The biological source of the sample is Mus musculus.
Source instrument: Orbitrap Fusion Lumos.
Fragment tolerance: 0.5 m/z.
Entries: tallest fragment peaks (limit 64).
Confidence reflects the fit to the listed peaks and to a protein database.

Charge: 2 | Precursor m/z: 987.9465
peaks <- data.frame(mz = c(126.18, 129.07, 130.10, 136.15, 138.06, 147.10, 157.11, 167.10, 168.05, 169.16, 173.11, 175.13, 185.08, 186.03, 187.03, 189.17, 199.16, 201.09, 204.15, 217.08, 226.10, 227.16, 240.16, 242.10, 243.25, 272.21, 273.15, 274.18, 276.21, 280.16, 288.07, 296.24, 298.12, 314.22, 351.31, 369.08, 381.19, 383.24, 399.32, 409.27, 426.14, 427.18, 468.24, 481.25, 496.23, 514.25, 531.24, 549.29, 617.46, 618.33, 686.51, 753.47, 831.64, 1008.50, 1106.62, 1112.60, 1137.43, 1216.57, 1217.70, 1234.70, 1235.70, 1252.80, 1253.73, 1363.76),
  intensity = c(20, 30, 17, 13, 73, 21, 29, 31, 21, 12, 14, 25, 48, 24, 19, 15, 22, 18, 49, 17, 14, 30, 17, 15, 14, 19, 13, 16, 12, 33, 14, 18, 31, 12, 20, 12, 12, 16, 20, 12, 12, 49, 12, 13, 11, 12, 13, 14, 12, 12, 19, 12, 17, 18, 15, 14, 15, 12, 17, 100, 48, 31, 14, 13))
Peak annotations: 1234.70 is y11-H3PO4 | 204.15 is y2 | 129.07 is y1-H2O | 199.16 is b2-H2O | 147.10 is y1 | 351.31 is y3 | 1008.50 is y9-H3PO4 | 296.24 is b3-H2O | 831.64 is y14^2+ | 217.08 is b2 | 383.24 is b4-H2O | 189.17 is a2 | 1106.62 is y9 | 1137.43 is y10-H3PO4 | 549.29 is y5 | 531.24 is y5-H2O | 1363.76 is y12-H3PO4 | 314.22 is b3 | 514.25 is b5 | 496.23 is b5-H2O
Rank 1: SEPSLEPESFRS(+79.97)PTFGK (95%)
Precursor mass error: +0.6 ppm
Backbone bonds with an ion: 8 of 16
Protein match: Palmitoyltransferase ZDHHC5 (Zdhhc5, Q8VDZ4)
Location: 398-414
Protein's organism: Mus musculus
Precursor neutral mass: 1973.878 Da
Order not shown by the fragments: S1-E2, S4-L5, E6-E8, S9-S12, P13-T14